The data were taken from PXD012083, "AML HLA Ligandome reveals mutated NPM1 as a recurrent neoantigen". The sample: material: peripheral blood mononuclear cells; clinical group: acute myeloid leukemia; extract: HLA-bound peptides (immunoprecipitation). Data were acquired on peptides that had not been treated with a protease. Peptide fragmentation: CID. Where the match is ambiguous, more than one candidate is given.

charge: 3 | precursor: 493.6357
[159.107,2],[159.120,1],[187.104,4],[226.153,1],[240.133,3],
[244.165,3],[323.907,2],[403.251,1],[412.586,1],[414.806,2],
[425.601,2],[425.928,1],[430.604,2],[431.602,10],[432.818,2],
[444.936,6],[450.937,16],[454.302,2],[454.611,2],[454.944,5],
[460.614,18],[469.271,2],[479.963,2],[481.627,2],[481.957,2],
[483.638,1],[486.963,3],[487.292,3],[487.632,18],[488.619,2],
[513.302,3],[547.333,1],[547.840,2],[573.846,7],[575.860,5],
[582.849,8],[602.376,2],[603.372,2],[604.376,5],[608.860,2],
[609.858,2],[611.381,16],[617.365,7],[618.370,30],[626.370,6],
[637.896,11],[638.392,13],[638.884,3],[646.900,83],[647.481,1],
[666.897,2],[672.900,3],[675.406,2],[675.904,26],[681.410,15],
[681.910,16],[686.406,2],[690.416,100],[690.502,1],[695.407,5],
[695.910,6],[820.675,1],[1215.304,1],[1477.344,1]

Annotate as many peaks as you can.
y(2) (244.165) | y(4) (454.302) | y(10)²⁺ (575.860) | y(11)²⁺ (611.381) | y(12)²⁺ (646.900) | y(12)³⁺ (431.602) | y(13)²⁺ (690.416) | y(13)³⁺ (460.614) | b(10)²⁺ (513.302) | b(12)²⁺ (618.370) | b(13)²⁺ (666.897) | y(2)-H2O (226.153) | y(12)-NH3²⁺ (638.392) | y(13)-H2O²⁺ (681.410) | b(3)-H2O (240.133) | b(12)-NH3²⁺ (609.858) | parent-H2O³⁺ (487.632) | y(13)-H2O²⁺ isotope (681.910)

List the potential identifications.
#1 VSAAQRGKARPLPK (confidence 99%)